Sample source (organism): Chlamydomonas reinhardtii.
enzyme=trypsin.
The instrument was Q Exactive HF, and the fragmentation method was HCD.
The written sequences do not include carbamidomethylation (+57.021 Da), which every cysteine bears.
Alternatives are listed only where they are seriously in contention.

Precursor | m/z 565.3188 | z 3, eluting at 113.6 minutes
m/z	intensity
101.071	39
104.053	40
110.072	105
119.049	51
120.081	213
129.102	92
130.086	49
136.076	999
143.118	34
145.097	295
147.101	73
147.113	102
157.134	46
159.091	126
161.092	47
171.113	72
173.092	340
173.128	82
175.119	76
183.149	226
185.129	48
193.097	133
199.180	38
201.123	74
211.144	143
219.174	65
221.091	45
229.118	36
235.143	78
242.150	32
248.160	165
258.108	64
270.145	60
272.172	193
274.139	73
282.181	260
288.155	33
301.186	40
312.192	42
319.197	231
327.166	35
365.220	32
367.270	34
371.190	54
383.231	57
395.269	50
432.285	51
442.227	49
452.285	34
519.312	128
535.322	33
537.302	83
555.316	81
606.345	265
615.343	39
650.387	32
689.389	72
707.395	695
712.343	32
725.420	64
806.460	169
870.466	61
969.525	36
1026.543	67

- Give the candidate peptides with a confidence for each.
  1. TATPIALGYVTSSIATK (prob. 0.99)

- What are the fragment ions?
  - 147.113: y1
- 248.160: y2
- 319.197: y3
- 432.285: y4
- 519.312: y5
- 606.345: y6
- 707.395: y7
- 806.460: y8
- 969.525: y9
- 1026.543: y10
- 173.092: b2
- 274.139: b3
- 371.190: b4
- 555.316: b6
- 725.420: b8
- 129.102: y1-H2O
- 130.086: y1-NH3
- 301.186: y3-H2O
- 689.389: y7-H2O
- 537.302: b6-H2O
- 650.387: b7-H2O
- 870.466: b9-H2O
- 145.097: a2
- 143.118: LG-CO internal
- 157.134: IA-CO internal
- 171.113: LG internal
- 173.128: VT-CO internal
- 183.149: PI-CO internal
- 185.129: IA internal
- 193.097: GY-CO internal
- 201.123: VT internal
- 211.144: PI internal
- 221.091: GY internal
- 242.150: ALG internal
- 270.145: ATP internal
- 282.181: PIA internal
- 288.155: VTS internal
- 312.192: TPI internal
- 383.231: ATPI internal
- 452.285: PIALG internal
- 136.076: immonium Y

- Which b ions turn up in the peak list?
  b2, b3, b4, b6 and b8.

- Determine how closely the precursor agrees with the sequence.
  The calculated value is m/z 565.3172, and the resulting error is +2.8 ppm.